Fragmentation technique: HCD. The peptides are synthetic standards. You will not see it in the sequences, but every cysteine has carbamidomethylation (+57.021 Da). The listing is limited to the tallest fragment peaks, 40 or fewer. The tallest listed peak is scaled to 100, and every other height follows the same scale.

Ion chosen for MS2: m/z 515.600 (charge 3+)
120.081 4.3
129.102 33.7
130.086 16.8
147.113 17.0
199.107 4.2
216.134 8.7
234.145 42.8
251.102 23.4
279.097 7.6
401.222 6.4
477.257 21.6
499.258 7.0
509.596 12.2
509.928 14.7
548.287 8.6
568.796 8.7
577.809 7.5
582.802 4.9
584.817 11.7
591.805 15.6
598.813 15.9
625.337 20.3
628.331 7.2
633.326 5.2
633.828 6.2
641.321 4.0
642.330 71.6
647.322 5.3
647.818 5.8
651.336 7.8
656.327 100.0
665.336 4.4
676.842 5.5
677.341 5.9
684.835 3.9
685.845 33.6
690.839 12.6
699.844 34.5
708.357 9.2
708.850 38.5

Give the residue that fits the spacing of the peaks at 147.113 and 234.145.
The residue mass of serine (S) is 87.032, which matches the gap of 87.032.

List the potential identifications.
DYIRPRFFSESK (confidence 99%)

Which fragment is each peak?
* 120.081 = imm F
* 129.102 = y1-H2O
* 130.086 = y1-NH3
* 147.113 = y1
* 216.134 = y2-H2O
* 234.145 = y2
* 251.102 = a2
* 279.097 = b2
* 401.222 = b6++
* 477.257 = y11+++
* 499.258 = y8++
* 509.596 = precursor-H2O+++
* 509.928 = precursor-NH3+++
* 548.287 = b4
* 568.796 = y9-NH3++
* 582.802 = b9-H2O++
* 591.805 = b9++
* 625.337 = y10-NH3++
* 647.322 = b10-H2O++
* 647.818 = b10-NH3++
* 656.327 = b10++
* 690.839 = b11-H2O++
* 699.844 = b11++